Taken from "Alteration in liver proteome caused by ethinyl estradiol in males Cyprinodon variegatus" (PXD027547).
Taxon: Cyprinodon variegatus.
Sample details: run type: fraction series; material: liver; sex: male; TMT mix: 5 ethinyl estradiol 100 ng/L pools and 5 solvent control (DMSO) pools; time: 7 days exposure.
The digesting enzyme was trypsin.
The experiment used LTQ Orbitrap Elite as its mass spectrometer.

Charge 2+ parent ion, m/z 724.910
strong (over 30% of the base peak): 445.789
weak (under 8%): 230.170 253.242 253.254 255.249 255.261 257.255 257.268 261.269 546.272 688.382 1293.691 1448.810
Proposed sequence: (tmt)-GSGDGLAGTQK(tmt)
Assignment confidence: 0.60
Competing matches: other, 0.40
Assignments: 546.272: b4 | 1448.810: parent | 230.170: cleaved tag